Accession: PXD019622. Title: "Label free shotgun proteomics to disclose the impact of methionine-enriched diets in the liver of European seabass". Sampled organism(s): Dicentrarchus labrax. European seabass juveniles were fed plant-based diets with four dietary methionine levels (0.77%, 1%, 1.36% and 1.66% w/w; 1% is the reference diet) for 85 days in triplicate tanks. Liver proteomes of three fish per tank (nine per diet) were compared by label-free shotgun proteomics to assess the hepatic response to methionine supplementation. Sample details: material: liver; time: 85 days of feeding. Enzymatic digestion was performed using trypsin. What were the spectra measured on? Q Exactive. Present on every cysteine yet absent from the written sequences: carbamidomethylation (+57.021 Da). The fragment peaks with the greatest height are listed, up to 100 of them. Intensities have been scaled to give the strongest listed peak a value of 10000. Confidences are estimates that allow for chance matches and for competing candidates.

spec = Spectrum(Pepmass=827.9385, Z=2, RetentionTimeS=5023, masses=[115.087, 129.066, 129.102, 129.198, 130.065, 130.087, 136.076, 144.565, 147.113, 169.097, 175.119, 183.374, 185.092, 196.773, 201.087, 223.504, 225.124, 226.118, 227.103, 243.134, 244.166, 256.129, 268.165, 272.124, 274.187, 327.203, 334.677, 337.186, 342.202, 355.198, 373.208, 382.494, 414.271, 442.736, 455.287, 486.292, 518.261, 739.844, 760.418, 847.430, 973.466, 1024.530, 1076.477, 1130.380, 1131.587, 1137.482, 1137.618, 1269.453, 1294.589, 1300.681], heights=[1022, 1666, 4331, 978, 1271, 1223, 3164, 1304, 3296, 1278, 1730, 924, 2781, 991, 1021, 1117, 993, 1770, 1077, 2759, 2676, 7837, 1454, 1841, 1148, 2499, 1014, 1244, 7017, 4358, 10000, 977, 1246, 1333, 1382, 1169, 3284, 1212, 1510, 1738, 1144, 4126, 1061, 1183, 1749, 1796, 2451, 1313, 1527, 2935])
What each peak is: 147.11 [y1 +K], 244.17 [y2 +P], 414.27 [y4 +GL], 760.42 [y8], 1024.53 [y10 +YT], 1137.62 [y11 +I], 1300.68 [y12 +Y], 185.09 [b2 +SP], 256.13 [b3 +A], 355.20 [b4 +V], 518.26 [b5 +Y], 129.10 [y1-18], 130.09 [y1-17], 337.19 [b4-18], 327.20 [a4], 268.17 [internal PAV], 373.21 [internal TTGL], 136.08 [immonium Y]
Interpretation: SPAVYIYTSGTTGLPK
Conf.: confident
Modifications: none | Elemental formula: C76H119N17O24 | Monoisotopic mass: 1653.8614 Da | Cleavages seen: 9 of 15 | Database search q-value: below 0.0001 | Neutral mass: 1653.862 Da | Stretches of unproven order: S1-P2, Y7-T8, S9-T12, G13-L14